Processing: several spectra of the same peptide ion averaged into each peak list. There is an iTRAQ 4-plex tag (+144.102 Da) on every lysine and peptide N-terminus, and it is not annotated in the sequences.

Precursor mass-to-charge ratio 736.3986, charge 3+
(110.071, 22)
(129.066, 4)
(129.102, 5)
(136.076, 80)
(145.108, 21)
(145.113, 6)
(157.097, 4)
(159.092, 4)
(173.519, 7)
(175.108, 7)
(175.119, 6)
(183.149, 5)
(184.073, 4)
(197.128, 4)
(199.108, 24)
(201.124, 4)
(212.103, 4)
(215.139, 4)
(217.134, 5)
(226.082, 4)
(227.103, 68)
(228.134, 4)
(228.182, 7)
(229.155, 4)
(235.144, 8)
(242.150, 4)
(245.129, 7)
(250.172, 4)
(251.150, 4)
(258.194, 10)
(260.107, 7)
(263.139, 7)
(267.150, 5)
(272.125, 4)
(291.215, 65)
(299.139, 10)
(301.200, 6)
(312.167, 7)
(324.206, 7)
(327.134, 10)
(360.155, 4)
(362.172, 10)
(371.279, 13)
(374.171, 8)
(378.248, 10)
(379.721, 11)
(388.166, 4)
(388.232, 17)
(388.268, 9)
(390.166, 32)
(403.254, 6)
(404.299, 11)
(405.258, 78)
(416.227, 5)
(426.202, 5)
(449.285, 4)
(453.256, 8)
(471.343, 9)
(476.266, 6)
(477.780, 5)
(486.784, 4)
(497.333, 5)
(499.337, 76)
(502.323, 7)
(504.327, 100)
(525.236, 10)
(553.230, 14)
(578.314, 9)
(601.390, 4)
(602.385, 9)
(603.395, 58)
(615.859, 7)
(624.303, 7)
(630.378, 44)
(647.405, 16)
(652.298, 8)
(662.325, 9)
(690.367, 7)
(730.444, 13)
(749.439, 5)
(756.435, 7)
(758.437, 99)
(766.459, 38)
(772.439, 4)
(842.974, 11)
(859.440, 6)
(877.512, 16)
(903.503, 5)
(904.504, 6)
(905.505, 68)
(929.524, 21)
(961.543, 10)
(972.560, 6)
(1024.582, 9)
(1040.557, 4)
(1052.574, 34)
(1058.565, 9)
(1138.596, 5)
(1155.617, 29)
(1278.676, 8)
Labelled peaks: y1 +K at 291.215, y2 +N at 405.258, y3 +V at 504.327, y4 +V at 603.395, y5 +Y at 766.459, y6 +Y at 929.524, y7 +E at 1058.565, y8 +P at 1155.617, y8^2 at 578.314, b1 +L at 258.194, b2 +L at 371.279, b3 +Q at 499.337, b4 +M at 630.378, b5 +Q at 758.437, b6 +F at 905.505, b7 +F at 1052.574, b9 +PE at 1278.676, y2-NH3 at 388.232, y5-NH3 at 749.439, y7-H2O at 1040.557, y8-NH3 at 1138.596, a3 at 471.343, a4 at 602.385, a5 at 730.444, a6 at 877.512, a7 at 1024.582, internal PE-CO at 199.108, internal FP-CO at 217.134, internal PE at 227.103, internal YV-CO at 235.144, internal LQ at 242.150, internal FP at 245.129, internal QM at 260.107, internal YV at 263.139, internal YY-CO at 299.139, internal YY at 327.134, internal FPE at 374.171, internal QMQ at 388.166, internal PEY at 390.166, internal YYV at 426.202, internal PEYY at 553.230, internal PEYYV at 652.298, imm Y at 136.076, tag ion at 145.108
Call: LLQMQFFPEYYVVNK, confident
Theoretical neutral mass: 2206.1740 Da
Bonds covered: 14 of 14
Order not fixed by the main ion series: none

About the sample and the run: Sample source (organism): Plasmodium falciparum. Peptides were fragmented with HCD.